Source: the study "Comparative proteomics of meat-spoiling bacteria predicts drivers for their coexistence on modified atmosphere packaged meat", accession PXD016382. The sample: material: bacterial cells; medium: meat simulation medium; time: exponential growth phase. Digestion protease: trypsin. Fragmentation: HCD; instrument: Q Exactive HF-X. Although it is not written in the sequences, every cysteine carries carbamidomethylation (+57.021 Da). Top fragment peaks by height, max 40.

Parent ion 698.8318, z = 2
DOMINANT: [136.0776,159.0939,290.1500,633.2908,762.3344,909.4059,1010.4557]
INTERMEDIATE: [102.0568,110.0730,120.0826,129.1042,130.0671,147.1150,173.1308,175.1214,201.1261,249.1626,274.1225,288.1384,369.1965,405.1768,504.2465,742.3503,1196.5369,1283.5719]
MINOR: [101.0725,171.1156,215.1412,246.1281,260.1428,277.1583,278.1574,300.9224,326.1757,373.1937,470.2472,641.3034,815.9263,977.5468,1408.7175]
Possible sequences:
#1 LSWTFEEVDDR - very strong
Modified residues: none
Matched intensity: 72%
From protein: Glutamate dehydrogenase (gdhA, A0AAW9K6Q1)
Neutral mass: 1395.649 Da
Peak assignments: 102.0568 [immonium E], 120.0826 [immonium F], 159.0939 [immonium W], 173.1308 [a2], 175.1214 [y1], 201.1261 [b2], 246.1281 [SW-CO internal], 260.1428 [WT-CO internal], 274.1225 [SW internal], 288.1384 [WT internal], 290.1500 [y2], 369.1965 [b3-H2O], 405.1768 [y3], 470.2472 [b4-H2O], 504.2465 [y4], 633.2908 [y5], 762.3344 [y6], 909.4059 [y7], 1010.4557 [y8], 1196.5369 [y9], 1283.5719 [y10]